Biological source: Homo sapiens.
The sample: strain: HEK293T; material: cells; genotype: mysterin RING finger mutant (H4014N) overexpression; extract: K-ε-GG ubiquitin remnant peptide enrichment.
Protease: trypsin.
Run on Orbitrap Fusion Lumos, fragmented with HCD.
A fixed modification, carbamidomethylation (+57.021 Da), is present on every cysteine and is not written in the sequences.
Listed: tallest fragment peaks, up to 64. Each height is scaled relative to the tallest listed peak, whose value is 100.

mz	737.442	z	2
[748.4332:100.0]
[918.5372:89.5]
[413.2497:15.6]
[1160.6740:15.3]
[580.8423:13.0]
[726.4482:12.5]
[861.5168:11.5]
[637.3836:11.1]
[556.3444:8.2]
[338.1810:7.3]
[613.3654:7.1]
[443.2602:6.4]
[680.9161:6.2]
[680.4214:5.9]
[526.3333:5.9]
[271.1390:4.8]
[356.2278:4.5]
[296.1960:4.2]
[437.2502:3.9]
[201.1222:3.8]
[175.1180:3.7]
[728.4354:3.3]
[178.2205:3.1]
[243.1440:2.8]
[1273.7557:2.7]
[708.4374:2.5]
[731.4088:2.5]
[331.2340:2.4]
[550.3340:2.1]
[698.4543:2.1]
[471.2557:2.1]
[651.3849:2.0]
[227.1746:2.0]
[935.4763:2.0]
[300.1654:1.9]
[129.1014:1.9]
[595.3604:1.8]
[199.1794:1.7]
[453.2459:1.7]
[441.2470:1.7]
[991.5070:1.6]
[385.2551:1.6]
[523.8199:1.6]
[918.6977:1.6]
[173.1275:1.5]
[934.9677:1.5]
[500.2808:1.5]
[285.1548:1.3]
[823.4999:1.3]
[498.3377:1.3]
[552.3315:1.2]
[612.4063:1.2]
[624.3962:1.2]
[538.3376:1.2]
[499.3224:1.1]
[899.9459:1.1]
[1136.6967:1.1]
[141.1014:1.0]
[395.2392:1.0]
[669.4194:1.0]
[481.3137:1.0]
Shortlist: {"LSLK(gg)GIPTLVYR": "secure, 99%"}
Calculated monoisotopic mass: 1472.8715 Da
Matched intensity: 86%
Backbone bonds with an ion: 10 of 11
Protein's organism: Homo sapiens
Observed mass: 1472.869 Da
Residues whose order the peaks leave open: L1-S2
Fragment matches: 748.4332 is y_6, 918.5372 is y_8, 413.2497 is internal LK(gg)G, 1160.6740 is y_9, 580.8423 is y_9++, 726.4482 is b_6, 861.5168 is y_7, 637.3836 is y_10++, 556.3444 is b_4, 338.1810 is y_2, 613.3654 is b_5, 443.2602 is internal SLK(gg), 526.3333 is internal LK(gg)GI, 356.2278 is internal LK(gg), 296.1960 is b_3-H2O, 437.2502 is y_3, 201.1222 is b_2, 175.1180 is y_1, 728.4354 is p-H2O++, 1273.7557 is y_10, 708.4374 is b_6-H2O, 731.4088 is y_6-NH3, 550.3340 is y_4, 698.4543 is a_6, 651.3849 is y_5, 300.1654 is internal K(gg)G, 595.3604 is b_5-H2O, 173.1275 is a_2, 500.2808 is internal SLK(gg)G, 823.4999 is b_7, 538.3376 is b_4-H2O, 1136.6967 is b_10